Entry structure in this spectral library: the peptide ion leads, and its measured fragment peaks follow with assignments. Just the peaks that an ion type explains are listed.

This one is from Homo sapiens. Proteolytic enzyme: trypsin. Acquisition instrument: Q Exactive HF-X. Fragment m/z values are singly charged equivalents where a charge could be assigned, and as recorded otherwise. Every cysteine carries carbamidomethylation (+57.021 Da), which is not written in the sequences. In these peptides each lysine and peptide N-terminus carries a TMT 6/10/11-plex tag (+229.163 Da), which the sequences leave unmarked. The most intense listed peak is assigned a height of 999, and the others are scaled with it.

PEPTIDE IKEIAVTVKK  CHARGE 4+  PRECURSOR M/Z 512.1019
230.17  999 [whole tag] / 315.26  123 [a1] / 343.26  128 [b1] / 376.28  355 [y1] / 463.31  61 [b4-NH3^2] /
598.39  61 [b7-H2O^2] / 672.52  49 [a2] / 700.51  93 [b2] / 733.54  85 [y2] / 801.56  177 [a3] /
829.56  528 [b3] / 914.65  139 [a4] / 933.65  204 [y4] / 942.64  304 [b4] / 985.68  48 [a5] /
1013.68  421 [b5] / 1032.72  135 [y5] / 1084.76  59 [a6] / 1103.76  247 [y6] / 1112.75  187 [b6] /
1213.80  144 [b7] / 1703.15  130 [y9]
Match confidence: confident, 99%

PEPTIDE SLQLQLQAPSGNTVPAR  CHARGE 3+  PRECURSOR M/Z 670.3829
101.07  210 [immonium Q] / 112.09  19 [immonium R-NH3] / 141.10  43 [int. AP-CO] / 157.10  59 [int. PS-CO] / 158.09  26 [y1-NH3] /
169.10  50 [int. AP] / 172.11  30 [y3^2] / 175.12  200 [y1] / 185.09  49 [int. PS] / 197.13  60 [int. VP] /
200.10  27 [int. QA] / 214.16  26 [int. LQ-CO] / 230.17  358 [whole tag] / 242.15  182 [int. LQ] / 313.19  22 [int. LQA] /
317.20  87 [b1] / 326.18  133 [y3-NH3] / 343.21  251 [y3] / 356.16  67 [int. PSGN] / 402.29  35 [a2] /
430.29  213 [b2] / 442.28  58 [y4] / 449.74  20 [y9^2] / 530.35  106 [a3] / 543.33  39 [y5] /
556.27  23 [int. PSGNTV] / 558.35  999 [b3] / 714.39  85 [y7] / 771.50  79 [a5] / 799.49  514 [b5] /
801.42  162 [y8] / 898.48  560 [y9] / 912.57  116 [b6] / 969.51  79 [y10] / 970.52  96 [y10 iso1] /
1040.63  56 [b7] / 1080.55  31 [y11-NH3] / 1097.57  66 [y11] / 1210.66  32 [y12]
Match confidence: confident, 99%